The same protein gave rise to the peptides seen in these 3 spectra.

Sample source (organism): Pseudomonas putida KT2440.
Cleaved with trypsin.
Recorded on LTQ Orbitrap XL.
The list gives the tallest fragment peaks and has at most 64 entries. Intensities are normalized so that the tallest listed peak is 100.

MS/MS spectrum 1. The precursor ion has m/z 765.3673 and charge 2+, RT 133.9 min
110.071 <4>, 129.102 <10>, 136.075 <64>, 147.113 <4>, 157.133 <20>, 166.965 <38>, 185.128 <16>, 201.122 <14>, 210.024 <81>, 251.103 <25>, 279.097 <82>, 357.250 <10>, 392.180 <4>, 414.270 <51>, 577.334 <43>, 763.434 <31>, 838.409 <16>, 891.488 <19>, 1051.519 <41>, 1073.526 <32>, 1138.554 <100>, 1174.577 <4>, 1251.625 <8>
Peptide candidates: {"YDISC[+57.0215]QSVYGPLK": "very high, 99%"}
Explained peaks: 147.113 [y1] | 357.250 [y3] | 414.270 [y4] | 577.334 [y5] | 763.434 [y7] | 891.488 [y8] | 1051.519 [y9] | 1138.554 [y10] | 279.097 [b2] | 392.180 [b3] | 129.102 [y1-H2O] | 251.103 [a2] | 201.122 [int. IS] | 136.075 [immonium Y]

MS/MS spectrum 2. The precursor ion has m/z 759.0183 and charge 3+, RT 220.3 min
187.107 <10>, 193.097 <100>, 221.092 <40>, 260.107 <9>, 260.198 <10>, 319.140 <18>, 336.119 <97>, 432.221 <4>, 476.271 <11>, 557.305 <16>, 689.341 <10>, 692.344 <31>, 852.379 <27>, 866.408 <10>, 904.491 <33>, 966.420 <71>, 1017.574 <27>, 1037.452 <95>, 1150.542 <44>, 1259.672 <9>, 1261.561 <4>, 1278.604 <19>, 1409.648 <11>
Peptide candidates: {"GYDVGFNLMQIANC[+57.0215]SESEIK": "very high, 99%"}
Explained peaks: 260.198 [y2] | 476.271 [y4] | 692.344 [y6] | 852.379 [y7] | 966.420 [y8] | 1037.452 [y9] | 1150.542 [y10] | 1278.604 [y11] | 1409.648 [y12] | 221.092 [b2] | 336.119 [b3] | 866.408 [b8] | 1261.561 [y11-NH3] | 193.097 [a2] | 260.107 [int. MQ] | 319.140 [int. GFN] | 432.221 [int. GFNL]

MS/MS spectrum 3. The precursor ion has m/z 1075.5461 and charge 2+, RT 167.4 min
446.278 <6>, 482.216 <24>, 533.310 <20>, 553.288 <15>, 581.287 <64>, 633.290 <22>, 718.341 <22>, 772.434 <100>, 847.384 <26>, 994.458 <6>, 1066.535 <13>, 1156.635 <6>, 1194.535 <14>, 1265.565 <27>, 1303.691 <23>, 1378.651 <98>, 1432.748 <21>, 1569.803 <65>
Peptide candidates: {"IAC[+57.0215]HVHEFAEALPAASWLK": "very high, 99%"}
Explained peaks: 446.278 [y3] | 533.310 [y4] | 772.434 [y7] | 1156.635 [y11] | 1303.691 [y12] | 1432.748 [y13] | 1569.803 [y14] | 482.216 [b4] | 581.287 [b5] | 718.341 [b6] | 847.384 [b7] | 994.458 [b8] | 1194.535 [b10] | 1265.565 [b11] | 633.290 [b11(2+)] | 1378.651 [b12] | 553.288 [a5] | 1066.535 [p-H2O(2+)]

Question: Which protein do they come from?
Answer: Aldolase/synthase (PP_1791, Q88LY5).

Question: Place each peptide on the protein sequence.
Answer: IACHVHEFAEALPAASWLK (111-129), GYDVGFNLMQIANCSESEIK (132-151), YDISCQSVYGPLK (522-534).

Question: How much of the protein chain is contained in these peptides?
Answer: The protein has 534 residues and they cover 52 of them (10%).